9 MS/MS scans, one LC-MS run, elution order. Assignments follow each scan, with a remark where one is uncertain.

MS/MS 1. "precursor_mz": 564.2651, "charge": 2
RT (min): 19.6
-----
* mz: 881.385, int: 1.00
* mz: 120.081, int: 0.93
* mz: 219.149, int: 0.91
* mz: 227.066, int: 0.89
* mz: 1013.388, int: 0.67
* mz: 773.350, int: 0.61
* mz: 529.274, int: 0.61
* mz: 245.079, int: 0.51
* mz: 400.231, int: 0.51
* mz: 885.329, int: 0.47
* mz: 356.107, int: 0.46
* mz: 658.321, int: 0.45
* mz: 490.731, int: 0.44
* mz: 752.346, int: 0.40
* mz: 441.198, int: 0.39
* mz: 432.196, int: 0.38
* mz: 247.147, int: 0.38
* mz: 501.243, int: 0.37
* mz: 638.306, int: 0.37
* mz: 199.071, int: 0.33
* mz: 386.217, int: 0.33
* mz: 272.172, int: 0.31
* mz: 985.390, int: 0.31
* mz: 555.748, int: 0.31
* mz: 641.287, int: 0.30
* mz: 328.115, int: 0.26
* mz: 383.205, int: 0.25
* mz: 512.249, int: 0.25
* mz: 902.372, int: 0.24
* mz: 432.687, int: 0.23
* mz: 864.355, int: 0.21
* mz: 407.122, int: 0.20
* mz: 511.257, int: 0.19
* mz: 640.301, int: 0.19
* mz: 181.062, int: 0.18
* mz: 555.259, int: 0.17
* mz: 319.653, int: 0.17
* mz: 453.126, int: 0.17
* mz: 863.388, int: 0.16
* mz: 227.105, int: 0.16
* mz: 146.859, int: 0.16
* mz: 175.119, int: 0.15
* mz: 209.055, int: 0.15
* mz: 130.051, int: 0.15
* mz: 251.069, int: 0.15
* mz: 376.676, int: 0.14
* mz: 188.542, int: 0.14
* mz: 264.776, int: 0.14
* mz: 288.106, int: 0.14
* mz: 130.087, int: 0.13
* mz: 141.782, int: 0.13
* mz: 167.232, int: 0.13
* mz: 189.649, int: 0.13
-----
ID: FVENHDNPR
Match confidence: almost certain, 99%
Competing matches: -
Precursor error: +0.1 ppm
Peptide ends: one end was not made by the enzyme
Residues whose order the peaks leave open: none
Peak identities: 881.385 is y7+, 120.081 is F immonium, 219.149 is a2+, 490.731 is y8++, 752.346 is y6+, 441.198 is y7++, 432.196 is y7-H2O++, 247.147 is b2+, 501.243 is y4+, 638.306 is y5+, 386.217 is y3+, 272.172 is y2+, 555.748 is prec-NH3++, 432.687 is y7-NH3++, 864.355 is y7-NH3+, 555.259 is prec-H2O++, 319.653 is y5++, 863.388 is y7-H2O+, 175.119 is y1+, 376.676 is y6++

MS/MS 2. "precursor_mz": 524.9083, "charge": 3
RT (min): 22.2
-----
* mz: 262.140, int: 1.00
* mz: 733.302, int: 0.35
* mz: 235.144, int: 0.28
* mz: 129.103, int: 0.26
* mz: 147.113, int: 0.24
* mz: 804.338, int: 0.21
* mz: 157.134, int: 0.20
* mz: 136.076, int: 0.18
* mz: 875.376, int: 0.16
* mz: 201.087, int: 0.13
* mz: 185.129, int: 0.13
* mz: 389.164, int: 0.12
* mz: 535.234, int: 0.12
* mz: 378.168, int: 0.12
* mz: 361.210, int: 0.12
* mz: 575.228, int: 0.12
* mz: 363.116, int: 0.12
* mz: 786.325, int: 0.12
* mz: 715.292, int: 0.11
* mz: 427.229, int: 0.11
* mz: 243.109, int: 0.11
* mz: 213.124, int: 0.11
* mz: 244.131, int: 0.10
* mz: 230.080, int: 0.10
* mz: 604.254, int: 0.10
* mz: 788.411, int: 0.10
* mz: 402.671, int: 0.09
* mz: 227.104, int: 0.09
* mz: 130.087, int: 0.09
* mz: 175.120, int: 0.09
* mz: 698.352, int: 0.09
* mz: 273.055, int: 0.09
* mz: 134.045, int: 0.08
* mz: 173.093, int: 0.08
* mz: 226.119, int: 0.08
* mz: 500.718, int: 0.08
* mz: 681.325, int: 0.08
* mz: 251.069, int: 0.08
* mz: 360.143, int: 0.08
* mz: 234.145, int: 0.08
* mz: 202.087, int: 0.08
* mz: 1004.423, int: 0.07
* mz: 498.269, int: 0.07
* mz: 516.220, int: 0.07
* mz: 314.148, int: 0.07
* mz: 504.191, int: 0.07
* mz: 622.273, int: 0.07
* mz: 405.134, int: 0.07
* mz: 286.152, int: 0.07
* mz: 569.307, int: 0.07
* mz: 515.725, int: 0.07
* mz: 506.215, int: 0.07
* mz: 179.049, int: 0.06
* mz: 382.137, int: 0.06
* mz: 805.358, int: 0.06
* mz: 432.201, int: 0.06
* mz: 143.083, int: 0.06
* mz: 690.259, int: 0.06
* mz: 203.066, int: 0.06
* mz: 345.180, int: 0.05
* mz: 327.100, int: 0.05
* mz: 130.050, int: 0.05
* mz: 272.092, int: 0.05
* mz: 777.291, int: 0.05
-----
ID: LANQAAEAAES(-18.01)GDESK
Match confidence: about even, 50%
Competing matches: LANQAAEAAE(-18.01)SGDESK [less likely, 35%]
Peak identities (top candidate): 733.302 is y7+, 129.103 is y1-H2O+, 147.113 is y1+, 804.338 is y8+, 157.134 is a2+, 875.376 is y9+, 185.129 is b2+, 535.234 is y5+, 786.325 is y8-H2O+, 715.292 is y7-H2O+, 427.229 is b4+, 604.254 is y6+, 402.671 is y8++, 130.087 is y1-NH3+, 698.352 is b7+, 173.093 is y3-H2O++, 681.325 is b7-NH3+, 234.145 is y2+, 1004.423 is y10+, 498.269 is b5+, 314.148 is int(ANQ), 569.307 is b6+, 345.180 is y3-H2O+

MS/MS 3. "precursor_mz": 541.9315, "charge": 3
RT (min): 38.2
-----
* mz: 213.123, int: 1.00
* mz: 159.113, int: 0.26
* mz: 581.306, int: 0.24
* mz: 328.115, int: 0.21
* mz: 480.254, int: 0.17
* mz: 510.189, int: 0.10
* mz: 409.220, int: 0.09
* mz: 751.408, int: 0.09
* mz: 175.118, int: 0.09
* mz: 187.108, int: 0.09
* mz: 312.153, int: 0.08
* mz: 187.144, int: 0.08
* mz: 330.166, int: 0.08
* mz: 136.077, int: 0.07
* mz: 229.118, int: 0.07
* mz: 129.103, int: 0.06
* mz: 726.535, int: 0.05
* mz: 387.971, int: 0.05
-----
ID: SVVENNNDGLTAAYR as its M+1 isotope
Match confidence: highly likely, 90%
Competing matches: -
Protein: DNA, SC009 (AO090009000579, Q2UTV2)
Position in protein: 412-426
Residues whose order the peaks leave open: S1-V2, V3-D8, G9-L10, A13-Y14
Peak identities: 159.113 is a2+, 581.306 is y5+, 480.254 is y4+, 409.220 is y3+, 751.408 is y7+, 175.118 is y1+, 187.108 is b2+, 136.077 is Y immonium

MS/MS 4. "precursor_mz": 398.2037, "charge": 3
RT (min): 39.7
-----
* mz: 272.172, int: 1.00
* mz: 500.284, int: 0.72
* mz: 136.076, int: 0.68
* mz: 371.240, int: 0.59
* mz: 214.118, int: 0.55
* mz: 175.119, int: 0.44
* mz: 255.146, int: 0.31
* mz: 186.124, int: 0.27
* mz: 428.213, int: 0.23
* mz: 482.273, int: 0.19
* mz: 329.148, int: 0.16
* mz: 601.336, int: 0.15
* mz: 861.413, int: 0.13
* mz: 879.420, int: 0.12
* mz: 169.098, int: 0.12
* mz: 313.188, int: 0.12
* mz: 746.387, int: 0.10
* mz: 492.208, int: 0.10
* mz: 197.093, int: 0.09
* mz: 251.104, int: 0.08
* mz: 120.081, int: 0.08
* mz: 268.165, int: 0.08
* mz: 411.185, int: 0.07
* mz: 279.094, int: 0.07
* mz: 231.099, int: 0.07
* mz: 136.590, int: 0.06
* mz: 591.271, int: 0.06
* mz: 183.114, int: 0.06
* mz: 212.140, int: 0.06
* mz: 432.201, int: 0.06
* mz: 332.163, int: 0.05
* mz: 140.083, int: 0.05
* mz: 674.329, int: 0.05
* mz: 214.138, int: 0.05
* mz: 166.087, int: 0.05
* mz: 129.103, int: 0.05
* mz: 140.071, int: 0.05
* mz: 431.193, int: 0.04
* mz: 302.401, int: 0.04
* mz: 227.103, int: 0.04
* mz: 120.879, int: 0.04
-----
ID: VNVDYTEVPR as its M+1 isotope
Match confidence: almost certain, 99%
Competing matches: -
Protein: DNA, SC026 (AO090026000357, Q2UF42)
Position in protein: 141-150
Residues whose order the peaks leave open: V1-N2
Peak identities: 272.172 is y2+, 500.284 is y4+, 136.076 is Y immonium, 371.240 is y3+, 214.118 is b2+, 175.119 is y1+, 255.146 is y2-NH3+, 186.124 is y3++, 428.213 is b4+, 482.273 is y4-H2O+, 329.148 is int(NVD), 601.336 is y5+, 861.413 is y7-H2O+, 879.420 is y7+, 313.188 is b3+, 746.387 is y6-H2O+, 492.208 is int(NVDY), 197.093 is b2-NH3+, 411.185 is b4-NH3+, 231.099 is int(TE), 136.590 is y2++, 591.271 is b5+

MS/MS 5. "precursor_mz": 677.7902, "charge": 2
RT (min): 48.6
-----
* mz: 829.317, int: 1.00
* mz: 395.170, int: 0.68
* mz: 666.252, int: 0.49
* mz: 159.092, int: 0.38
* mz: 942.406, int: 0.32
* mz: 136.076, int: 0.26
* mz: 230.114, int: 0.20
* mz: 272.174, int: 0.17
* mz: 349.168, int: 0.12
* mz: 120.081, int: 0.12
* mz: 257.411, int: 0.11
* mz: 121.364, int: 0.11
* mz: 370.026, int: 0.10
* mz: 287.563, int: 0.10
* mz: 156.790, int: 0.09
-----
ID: EPWLYSDEC(+57.02)R
Match confidence: highly likely, 90%
Competing matches: -
Precursor error: -0.1 ppm
Protein: alpha-glucosidase (AO090026000111, Q2UFQ9)
Position in protein: 689-698
Residues whose order the peaks leave open: E1-W3, S6-R10
Peak identities: 829.317 is y6+, 395.170 is b3-H2O+, 666.252 is y5+, 159.092 is W immonium, 942.406 is y7+, 136.076 is Y immonium

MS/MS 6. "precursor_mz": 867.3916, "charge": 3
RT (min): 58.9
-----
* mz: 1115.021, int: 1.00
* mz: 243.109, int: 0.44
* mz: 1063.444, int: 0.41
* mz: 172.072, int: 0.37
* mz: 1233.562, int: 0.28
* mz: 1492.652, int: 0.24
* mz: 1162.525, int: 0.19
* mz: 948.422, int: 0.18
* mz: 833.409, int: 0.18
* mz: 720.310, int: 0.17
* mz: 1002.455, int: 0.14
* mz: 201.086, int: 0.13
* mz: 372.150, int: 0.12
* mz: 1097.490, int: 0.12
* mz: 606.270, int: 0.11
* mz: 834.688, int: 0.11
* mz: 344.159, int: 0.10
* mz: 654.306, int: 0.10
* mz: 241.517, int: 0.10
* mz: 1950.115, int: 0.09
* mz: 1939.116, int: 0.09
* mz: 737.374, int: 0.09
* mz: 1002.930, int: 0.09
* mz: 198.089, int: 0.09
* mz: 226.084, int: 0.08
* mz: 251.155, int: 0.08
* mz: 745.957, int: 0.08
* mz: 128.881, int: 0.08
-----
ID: GNAEPQGFGHIC(+57.02)VAVDDLNAAC(+57.02)ER
Match confidence: almost certain, 99%
Competing matches: -
Precursor error: -0.5 ppm
Protein: Lactoylglutathione lyase (AO090003000140, Q2UM50)
Position in protein: 250-273
Peptide ends: one end was not made by the enzyme
Residues whose order the peaks leave open: G1-N2, P5-Q6, G7-I11, C12-V13, A20-R24
Peak identities: 1115.021 is y20++, 243.109 is b3+, 1063.444 is y9+, 172.072 is b2+, 1233.562 is y11+, 1492.652 is y13+, 1162.525 is y10+, 948.422 is y8+, 833.409 is y7+, 720.310 is y6+, 1002.455 is y18++, 201.086 is int(AE), 372.150 is b4+, 606.270 is y5+, 344.159 is a4+, 226.084 is b3-NH3+

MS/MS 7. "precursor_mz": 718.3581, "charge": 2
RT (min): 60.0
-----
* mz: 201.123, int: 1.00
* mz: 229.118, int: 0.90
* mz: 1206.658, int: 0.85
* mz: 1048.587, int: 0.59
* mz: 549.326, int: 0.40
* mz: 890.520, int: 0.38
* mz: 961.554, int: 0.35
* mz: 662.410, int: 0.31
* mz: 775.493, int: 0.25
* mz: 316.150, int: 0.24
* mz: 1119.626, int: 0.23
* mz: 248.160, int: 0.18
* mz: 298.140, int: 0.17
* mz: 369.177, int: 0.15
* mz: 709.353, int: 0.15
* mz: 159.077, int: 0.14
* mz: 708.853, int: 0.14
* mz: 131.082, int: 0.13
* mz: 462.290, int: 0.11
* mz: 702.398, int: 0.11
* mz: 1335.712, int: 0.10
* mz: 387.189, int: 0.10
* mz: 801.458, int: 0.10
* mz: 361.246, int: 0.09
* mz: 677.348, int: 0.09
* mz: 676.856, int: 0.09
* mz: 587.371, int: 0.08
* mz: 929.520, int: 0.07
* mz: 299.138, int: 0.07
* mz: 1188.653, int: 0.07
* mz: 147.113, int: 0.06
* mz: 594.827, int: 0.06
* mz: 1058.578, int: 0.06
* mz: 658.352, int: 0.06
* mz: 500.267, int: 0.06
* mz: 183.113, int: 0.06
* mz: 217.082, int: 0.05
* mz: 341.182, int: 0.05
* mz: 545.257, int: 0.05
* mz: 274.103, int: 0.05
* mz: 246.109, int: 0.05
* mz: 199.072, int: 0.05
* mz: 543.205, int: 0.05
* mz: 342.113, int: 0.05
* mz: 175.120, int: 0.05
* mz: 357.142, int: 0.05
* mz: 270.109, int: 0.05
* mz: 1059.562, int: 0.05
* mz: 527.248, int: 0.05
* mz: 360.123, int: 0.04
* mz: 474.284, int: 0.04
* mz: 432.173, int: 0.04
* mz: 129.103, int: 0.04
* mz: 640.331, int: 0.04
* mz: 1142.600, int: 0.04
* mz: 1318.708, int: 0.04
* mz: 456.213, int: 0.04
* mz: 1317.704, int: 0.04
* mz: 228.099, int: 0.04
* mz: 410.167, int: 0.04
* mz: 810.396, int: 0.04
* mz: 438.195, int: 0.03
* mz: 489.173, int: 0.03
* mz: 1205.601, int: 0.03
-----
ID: QTM(+15.99)EQVDLWLR as its M+1 isotope
Match confidence: highly likely, 90%
Competing matches: -
Protein: Dipeptidase (AO090023000428, Q2UHJ0)
Position in protein: 81-91
Residues whose order the peaks leave open: Q1-T2, W9-L10
Peak identities: 709.353 is prec-NH3++, 708.853 is prec-H2O++, 702.398 is y5+, 801.458 is y6+, 587.371 is y4+, 929.520 is y7+, 1058.578 is y8+, 175.120 is y1+, 360.123 is b3-NH3+, 474.284 is y3+, 489.173 is b4-NH3+, 1205.601 is y9+

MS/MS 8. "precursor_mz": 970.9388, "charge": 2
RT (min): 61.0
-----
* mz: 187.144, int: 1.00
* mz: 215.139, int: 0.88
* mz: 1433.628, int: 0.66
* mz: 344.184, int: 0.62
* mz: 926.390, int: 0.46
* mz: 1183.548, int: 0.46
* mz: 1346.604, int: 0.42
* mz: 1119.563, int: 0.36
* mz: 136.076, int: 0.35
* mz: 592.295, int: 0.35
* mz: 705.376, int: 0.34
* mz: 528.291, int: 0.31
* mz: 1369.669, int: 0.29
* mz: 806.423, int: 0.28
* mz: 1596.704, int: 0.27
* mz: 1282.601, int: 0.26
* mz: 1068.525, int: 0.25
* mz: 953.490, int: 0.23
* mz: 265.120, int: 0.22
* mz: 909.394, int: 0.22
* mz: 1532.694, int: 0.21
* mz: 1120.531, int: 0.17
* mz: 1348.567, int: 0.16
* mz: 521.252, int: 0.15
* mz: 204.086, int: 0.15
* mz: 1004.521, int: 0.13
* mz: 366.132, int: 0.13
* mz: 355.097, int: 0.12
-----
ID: TLEYSYDDFTIAQM(+15.99)AR as its M+1 isotope
Match confidence: almost certain, 99%
Competing matches: -
Protein: DNA, SC038 (AO090038000337, Q2U2S6)
Position in protein: 507-522
Residues whose order the peaks leave open: T1-L2, Q13-R16
Peak identities: 187.144 is a2+, 215.139 is b2+, 1433.628 is y12+, 344.184 is b3+, 1183.548 is y10+, 1346.604 is y11+, 136.076 is Y immonium, 592.295 is y5+, 705.376 is y6+, 528.291 is y5-CH4SO+, 806.423 is y7+, 1596.704 is y13+, 1068.525 is y9+, 953.490 is y8+, 521.252 is y4+, 1004.521 is y9-CH4SO+, 366.132 is int(SYD)

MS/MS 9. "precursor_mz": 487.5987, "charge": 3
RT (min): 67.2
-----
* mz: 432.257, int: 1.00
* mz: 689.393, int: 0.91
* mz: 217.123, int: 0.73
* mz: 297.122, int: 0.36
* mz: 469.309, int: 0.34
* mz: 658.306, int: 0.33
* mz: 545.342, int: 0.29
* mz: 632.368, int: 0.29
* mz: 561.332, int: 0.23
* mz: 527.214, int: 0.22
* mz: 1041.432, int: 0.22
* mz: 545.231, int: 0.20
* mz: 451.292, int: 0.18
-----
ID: QGTEELLGSLSGLR as its M+1 isotope
Match confidence: highly likely, 90%
Competing matches: -
Protein: 1-alkyl-2-acetylglycerophosphocholine esterase (AO090012000372, Q2UD03)
Position in protein: 337-350
Residues whose order the peaks leave open: Q1-L6, S11-R14
Peak identities: 432.257 is y4+, 689.393 is y7+, 658.306 is b6+, 545.342 is y5+, 632.368 is y6+, 527.214 is b5-H2O+

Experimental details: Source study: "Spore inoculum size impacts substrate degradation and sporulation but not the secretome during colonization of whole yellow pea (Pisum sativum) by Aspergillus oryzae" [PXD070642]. The study covers Lathyrus oleraceus and Aspergillus oryzae RIB40. The study asks how spore inoculum size affects solid-state fermentation of whole yellow pea by Aspergillus oryzae, grown for 7 days. Aqueous extracts of colonized peas from different inoculum sizes were compared by secretome proteomics, alongside enzyme assays, colonization, biomass loss and sporulation. Proteins were subjected to digestion with trypsin. Acquisition instrument: Orbitrap Exploris 480.